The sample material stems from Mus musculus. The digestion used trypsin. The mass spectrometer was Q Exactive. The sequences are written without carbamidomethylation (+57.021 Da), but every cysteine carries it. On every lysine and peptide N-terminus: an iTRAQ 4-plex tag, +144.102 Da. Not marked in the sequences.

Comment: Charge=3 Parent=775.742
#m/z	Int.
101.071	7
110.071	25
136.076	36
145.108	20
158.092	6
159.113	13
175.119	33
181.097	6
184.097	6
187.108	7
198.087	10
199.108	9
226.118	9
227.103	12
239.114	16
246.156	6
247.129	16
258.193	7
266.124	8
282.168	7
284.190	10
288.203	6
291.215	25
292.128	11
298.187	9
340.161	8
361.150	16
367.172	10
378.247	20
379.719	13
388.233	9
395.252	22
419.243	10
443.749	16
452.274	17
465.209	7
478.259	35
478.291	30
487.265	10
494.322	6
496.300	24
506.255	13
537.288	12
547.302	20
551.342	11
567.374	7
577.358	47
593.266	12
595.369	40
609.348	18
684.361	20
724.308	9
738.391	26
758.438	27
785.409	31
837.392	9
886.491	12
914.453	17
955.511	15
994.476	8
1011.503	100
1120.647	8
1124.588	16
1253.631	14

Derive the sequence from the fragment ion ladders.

The uncharged mass of the precursor at m/z 775.742 (3+) is 2324.204 Da.

y ions read from the C-terminal end; the starting point is water plus a proton (19.018):
y1 175.119: +156.101 = R
y2 288.203: +113.084 = L/I
y3 419.243: +131.040 = M
y4 547.302: +128.059 = Q
y5 684.361: +137.059 = H
y6 785.409: +101.048 = T
y7 914.453: +129.044 = E
y8 1011.503: +97.050 = P
y9 1124.588: +113.085 = L/I
y10 1253.631: +129.043 = E
From the end of the y ladder to the whole peptide (MH+): 1071.58 = unidentified residues

Series: b; read from: N-terminus; start: a proton (1.007):
b1 258.193: +257.186 = L/I with the terminal +144.10
b2 395.252: +137.059 = H
b3 496.300: +101.048 = T
b4 595.369: +99.069 = V
b5 758.438: +163.069 = Y
b6 886.491: +128.053 = Q

Given the precursor mass, the b ion at 886.491 and the y ion at 1253.631 break bonds that are 186.10 apart: possibly W, or S + V (order not shown)

Putting the steps together: LHTVYQ<186.10>ELPETHQMLR. This is not a full sequence. Read L as L or I.

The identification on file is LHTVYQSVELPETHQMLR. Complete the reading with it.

186.10: SV, 186.100 by calculation
Calculated mass 2324.207 Da; observed 2324.204 Da.

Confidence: 99%
Matched peaks: y1 = 175.119 | y2 = 288.203 | y3 = 419.243 | y4 = 547.302 | y5 = 684.361 | y6 = 785.409 | y7 = 914.453 | y8 = 1011.503 | y8++ = 506.255 | y9 = 1124.588 | y10 = 1253.631 | b1 = 258.193 | b2 = 395.252 | b3 = 496.300 | b4 = 595.369 | b4++ = 298.187 | b5 = 758.438 | b5++ = 379.719 | b6 = 886.491 | b6++ = 443.749 | b7++ = 487.265 | y1-NH3 = 158.092 | y8-NH3 = 994.476 | b3-H2O = 478.291 | b4-H2O = 577.358 | b7-H2O = 955.511 | b7-H2O++ = 478.259 | a4 = 567.374 | int(SV-CO) = 159.113 | int(SV) = 187.108 | int(PE-CO) = 199.108 | int(PE) = 227.103 | int(HT) = 239.114 | int(HQ) = 266.124 | int(YQ) = 292.128 | int(THQ) = 367.172 | int(PETH) = 465.209 | int(PETHQ) = 593.266 | int(PETHQM) = 724.308 | immonium Q = 101.071 | immonium H = 110.071 | immonium Y = 136.076 | intact tag = 145.108